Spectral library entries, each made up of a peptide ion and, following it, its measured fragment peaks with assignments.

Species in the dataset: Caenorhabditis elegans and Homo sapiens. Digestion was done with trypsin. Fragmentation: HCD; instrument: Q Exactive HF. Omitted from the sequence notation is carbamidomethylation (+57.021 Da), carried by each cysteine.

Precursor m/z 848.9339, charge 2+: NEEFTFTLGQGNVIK
120.08[47%] (imm. F);129.07[6%];129.10[20%] (y1-H2O);130.09[16%] (y1-NH3);136.08[19%];147.11[32%] (y1);159.09[8%];169.10[7%]
169.13[7%];171.08[7%];171.11[9%] (int(LG));173.13[10%];175.12[14%];183.15[6%];185.06[7%];185.09[7%]
185.17[7%];187.11[7%];197.13[11%] (int(TL-H2O));199.07[14%];199.11[7%];201.12[13%];213.09[8%];215.14[10%] (int(TL))
216.10[39%] (a2);221.13[21%] (int(FT-CO));226.08[20%] (b2-H2O);226.12[7%];227.07[13%] (b2-NH3);227.10[11%];228.13[6%];231.12[14%]
244.09[100%] (b2);249.12[19%] (int(FT));259.09[7%] (int(EE));260.20[17%] (y2);271.14[6%] (int(GNV));277.12[7%] (int(EF));302.72[6%];314.10[6%]
345.14[6%] (a3);355.12[6%] (b3-H2O);356.11[14%] (b3-NH3);360.16[12%] (int(EFT-H2O));373.14[69%] (b3);378.17[6%] (int(EFT));456.22[8%];520.21[6%] (b4)
530.33[17%] (y5);559.21[6%];600.31[8%];680.29[9%];715.41[41%] (y7);716.41[11%];828.50[21%] (y8);873.50[10%]
906.38[16%];929.55[34%] (y9);930.54[10%];988.52[7%];1076.61[21%] (y10);1177.66[25%] (y11);1324.71[13%] (y12);1453.77[8%] (y13)
Conf.: near certain, 99%

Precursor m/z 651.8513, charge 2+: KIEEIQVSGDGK
101.07[14%] (imm. Q);101.11[6%] (a1);102.06[10%] (imm. E);110.07[25%];112.05[13%];120.08[9%];129.07[8%];129.10[100%] (y1-H2O)
130.09[16%] (y1-NH3);131.09[7%];133.06[7%];136.08[15%];141.10[5%];147.11[33%] (y1);156.08[16%];157.10[21%]
158.09[5%];159.08[6%];169.10[8%];173.06[9%];173.09[6%];175.12[17%];183.08[11%];183.11[7%]
183.15[5%];186.09[8%];186.12[7%] (y2-H2O);187.11[11%] (y2-NH3);197.13[5%];197.16[9%];200.10[25%];201.12[17%]
204.13[24%] (y2);215.10[9%];216.10[6%];221.07[10%];227.10[6%];228.13[7%];229.12[9%];240.10[8%]
242.15[6%];244.09[5%];244.17[25%];257.12[9%];286.14[8%];295.11[14%];301.03[32%];336.19[6%]
351.20[5%];372.18[5%] (int(IEE));376.18[9%] (y4);408.19[19%];463.22[20%] (y5);562.28[9%] (y6);587.35[7%];618.29[8%]
643.33[5%];690.34[6%] (y7);803.43[5%] (y8);910.43[6%];932.47[5%] (y9);1001.51[7%];1061.51[17%] (y10);1174.60[8%] (y11)
Conf.: near certain, 99%

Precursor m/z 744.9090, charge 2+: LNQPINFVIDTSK
120.08[8%] (imm. F);129.10[13%] (y1-H2O);130.09[8%] (y1-NH3);132.08[19%];136.08[7%];147.11[21%] (y1);181.10[5%];183.11[25%]
183.15[27%] (int(PI-CO));187.14[11%];200.14[17%] (a2);208.11[5%];209.09[6%];211.11[27%] (b2-NH3);211.14[12%] (int(PI));215.14[17%]
226.08[20%];228.13[90%] (b2);234.14[17%] (y2);243.11[34%] (int(NQ));245.16[25%];262.12[12%] (int(NF));325.19[26%] (int(PIN));328.22[6%]
335.19[35%] (y3);339.17[24%] (b3-NH3);339.21[5%] (int(QPI));356.19[32%] (b3);361.19[20%] (int(NFV));391.20[9%];408.22[5%];432.21[6%] (y4-H2O)
436.22[13%] (b4-NH3);444.26[13%];450.22[39%] (y4);472.26[33%] (int(PINF));474.27[6%] (int(INFV));543.33[6%];545.30[5%] (y5-H2O);554.30[8%]
563.30[43%] (y5);567.31[8%] (y10^2);571.33[26%] (int(PINFV));583.29[19%];622.34[36%] (y11-H2O^2);637.33[6%];662.37[31%] (y6);663.36[6%]
670.85[8%];671.35[8%];684.41[11%] (int(PINFVI));799.44[11%];809.44[26%] (y7);810.44[7%];906.45[6%];909.48[6%] (b8-NH3)
923.48[43%] (y8);1036.57[13%] (y9);1047.53[6%];1061.59[6%];1115.61[6%] (y10-H2O);1116.59[5%] (y10-NH3);1133.62[100%] (y10);1244.63[10%]
Conf.: near certain, 99%

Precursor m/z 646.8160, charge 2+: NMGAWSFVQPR
101.07[23%] (imm. Q);102.06[25%];104.05[14%] (imm. M);110.07[44%];112.09[11%] (imm. R-NH3);120.08[92%] (imm. F);129.10[100%];130.09[32%]
136.08[45%];141.10[15%];147.11[56%];152.06[17%];157.10[15%];159.09[30%] (imm. W);159.11[10%];169.10[21%]
169.13[11%];170.09[53%];175.12[37%] (y1);183.15[21%];185.17[52%];186.12[16%];187.11[53%];187.14[12%]
197.13[14%];199.18[16%];200.14[10%];201.09[12%];201.12[24%];210.05[15%];211.14[18%];213.09[12%]
213.16[28%];214.12[15%];215.10[33%];215.14[31%];218.10[37%] (a2);219.15[11%];229.06[12%] (b2-NH3);229.12[15%]
231.10[10%];234.14[10%];246.09[61%] (b2);255.14[13%] (y2-NH3);258.14[15%];260.20[11%];272.17[50%] (y2);289.16[57%]
303.11[35%] (b3);328.19[10%];343.16[10%];397.21[12%];400.23[11%] (y3);470.33[10%];499.29[14%] (y4);519.29[11%]
545.33[15%];562.26[10%];733.40[51%] (y6);780.36[13%];919.48[47%] (y7);966.46[13%];990.51[18%] (y8);1047.53[52%] (y9)
Conf.: near certain, 99%